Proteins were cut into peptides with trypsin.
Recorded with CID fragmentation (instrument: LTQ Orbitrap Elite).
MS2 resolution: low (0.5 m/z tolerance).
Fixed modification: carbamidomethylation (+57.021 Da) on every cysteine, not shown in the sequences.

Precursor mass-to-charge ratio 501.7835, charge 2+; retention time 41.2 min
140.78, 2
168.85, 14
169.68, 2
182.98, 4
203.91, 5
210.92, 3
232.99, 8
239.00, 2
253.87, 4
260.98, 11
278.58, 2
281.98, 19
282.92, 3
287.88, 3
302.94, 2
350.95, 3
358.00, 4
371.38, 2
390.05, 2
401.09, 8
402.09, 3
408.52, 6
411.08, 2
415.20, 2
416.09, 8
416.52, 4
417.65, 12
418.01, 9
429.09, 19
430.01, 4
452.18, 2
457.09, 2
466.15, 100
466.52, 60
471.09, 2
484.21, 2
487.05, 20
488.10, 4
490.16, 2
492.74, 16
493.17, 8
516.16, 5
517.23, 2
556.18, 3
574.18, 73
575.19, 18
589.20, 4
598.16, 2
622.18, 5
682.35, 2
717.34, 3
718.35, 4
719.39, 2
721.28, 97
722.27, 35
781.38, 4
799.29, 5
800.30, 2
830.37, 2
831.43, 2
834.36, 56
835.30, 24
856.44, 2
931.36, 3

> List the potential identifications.
1. APIFSPSVGK (confidence 99%)

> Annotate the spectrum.
466.15,y9²⁺
721.28,y7
574.18,y6
834.36,y8
722.27,y7 iso1
835.30,y8 iso1
487.05,y5
281.98,b3
429.09,b4
575.19,y6 iso1
492.74,precursor-H2O²⁺
168.85,b2
417.65,y8²⁺
401.09,a4
516.16,b5
799.29,b8
203.91,y2
430.01,b4 iso1
488.10,y5 iso1
781.38,b8-H2O
556.18,y6-H2O
931.36,y9
302.94,y3
800.30,b8 iso1
517.23,b5 iso1
390.05,y4
411.08,b4-H2O

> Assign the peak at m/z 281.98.
The peak at m/z 281.98 is b3: the first 3 residues (API), charge 1+.

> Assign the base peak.
The signal at m/z 466.15 corresponds to y9²⁺, namely the last 9 residues (PIFSPSVGK), charge 2+.